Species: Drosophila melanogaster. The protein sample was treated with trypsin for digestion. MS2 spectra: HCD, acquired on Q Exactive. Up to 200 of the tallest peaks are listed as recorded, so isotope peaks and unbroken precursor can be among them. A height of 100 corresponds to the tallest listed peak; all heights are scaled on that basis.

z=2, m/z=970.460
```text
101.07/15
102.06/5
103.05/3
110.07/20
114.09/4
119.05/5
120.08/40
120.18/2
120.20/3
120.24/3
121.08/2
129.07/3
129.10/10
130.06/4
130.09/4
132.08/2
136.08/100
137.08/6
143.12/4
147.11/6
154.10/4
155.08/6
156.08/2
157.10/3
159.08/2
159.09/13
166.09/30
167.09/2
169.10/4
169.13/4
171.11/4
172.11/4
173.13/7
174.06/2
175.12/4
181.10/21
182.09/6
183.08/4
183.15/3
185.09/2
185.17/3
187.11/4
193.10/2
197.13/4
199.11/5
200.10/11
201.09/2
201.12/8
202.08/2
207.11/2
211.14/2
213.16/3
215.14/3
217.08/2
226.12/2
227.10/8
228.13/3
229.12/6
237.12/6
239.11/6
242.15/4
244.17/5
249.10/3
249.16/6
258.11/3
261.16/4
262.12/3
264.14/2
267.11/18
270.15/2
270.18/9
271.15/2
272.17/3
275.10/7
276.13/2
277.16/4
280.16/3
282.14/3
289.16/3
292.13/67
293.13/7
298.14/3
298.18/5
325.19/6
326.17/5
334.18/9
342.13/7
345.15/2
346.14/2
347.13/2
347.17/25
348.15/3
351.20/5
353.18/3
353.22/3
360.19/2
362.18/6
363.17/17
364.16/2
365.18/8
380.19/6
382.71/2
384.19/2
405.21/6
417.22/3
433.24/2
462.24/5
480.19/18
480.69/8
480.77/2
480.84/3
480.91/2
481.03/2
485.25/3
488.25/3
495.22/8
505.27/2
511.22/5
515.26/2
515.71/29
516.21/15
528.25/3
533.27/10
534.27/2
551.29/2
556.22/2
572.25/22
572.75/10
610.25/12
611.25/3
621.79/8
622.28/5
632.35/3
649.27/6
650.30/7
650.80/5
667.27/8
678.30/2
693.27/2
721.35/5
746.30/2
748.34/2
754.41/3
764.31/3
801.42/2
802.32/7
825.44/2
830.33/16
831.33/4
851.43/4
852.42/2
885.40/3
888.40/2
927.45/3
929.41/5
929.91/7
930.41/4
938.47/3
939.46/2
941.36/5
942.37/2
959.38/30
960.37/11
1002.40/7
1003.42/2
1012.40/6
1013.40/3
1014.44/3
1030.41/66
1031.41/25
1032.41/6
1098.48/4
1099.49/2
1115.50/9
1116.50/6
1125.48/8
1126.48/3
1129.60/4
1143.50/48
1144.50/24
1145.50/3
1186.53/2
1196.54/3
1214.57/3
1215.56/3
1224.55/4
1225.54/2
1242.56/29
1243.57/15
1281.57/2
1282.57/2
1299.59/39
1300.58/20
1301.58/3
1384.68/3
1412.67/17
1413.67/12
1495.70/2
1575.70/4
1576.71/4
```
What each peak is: {"101.07": "Imm-Q", "102.06": "Imm-E", "110.07": "Imm-H", "120.08": "Imm-F", "129.10": "int(VG-CO)", "136.08": "Imm-Y", "137.08": "Imm-Y M+1", "143.12": "int(GL-CO)", "157.10": "int(VG)", "166.09": "y1", "167.09": "y1 M+1", "171.11": "int(GL)", "172.11": "int(QA-CO)", "183.08": "int(EA-H2O)", "185.17": "int(LV-CO)", "200.10": "int(QA)", "201.09": "int(EA)", "201.12": "int(LD-CO)", "213.16": "int(LV)", "229.12": "int(LD)", "237.12": "y2", "239.11": "a2", "249.10": "b2-H2O", "249.16": "int(LY-CO)", "264.14": "int(YQ-CO)", "267.11": "b2", "270.18": "int(LVG)", "277.16": "int(LY)", "292.13": "int(YQ)", "293.13": "int(YQ) M+1", "334.18": "int(GLY)", "347.17": "y3-H2O", "348.15": "y3-NH3", "362.18": "b3-H2O", "363.17": "int(YQA)", "365.18": "y3", "380.19": "b3", "405.21": "int(LYQ)", "433.24": "int(VGLY)", "462.24": "int(GLYQ)", "480.19": "b8²⁺", "480.69": "b8²⁺ M+1", "495.22": "b4", "511.22": "y4-NH3", "515.71": "b9²⁺", "516.21": "b9²⁺ M+1", "528.25": "y4", "572.25": "b10²⁺", "572.75": "b10²⁺ M+1", "610.25": "b5", "621.79": "b11²⁺", "650.30": "b12²⁺", "650.80": "b12²⁺ M+1", "667.27": "b6", "830.33": "b7", "831.33": "b7 M+1", "941.36": "b8-H2O", "942.37": "b8-H2O M+1", "959.38": "b8", "960.37": "b8 M+1", "1012.40": "b9-H2O", "1013.40": "b9-H2O M+1", "1030.41": "b9", "1031.41": "b9 M+1", "1032.41": "b9 M+2", "1115.50": "a10", "1116.50": "a10 M+1", "1125.48": "b10-H2O", "1126.48": "b10-H2O M+1", "1143.50": "b10", "1144.50": "b10 M+1", "1145.50": "b10 M+2", "1214.57": "a11", "1224.55": "b11-H2O", "1242.56": "b11", "1243.57": "b11 M+1", "1281.57": "b12-H2O", "1282.57": "b12-H2O M+1", "1299.59": "b12", "1300.58": "b12 M+1", "1301.58": "b12 M+2", "1384.68": "a13", "1412.67": "b13", "1413.67": "b13 M+1"}
What it could be:
1) HELDDGYEALVGLYQAF	very high, 99%
Modifications: none; Chemical formula: C89H126N20O29; Bond coverage: 15 of 16; Peptide ends: one end was not made by the enzyme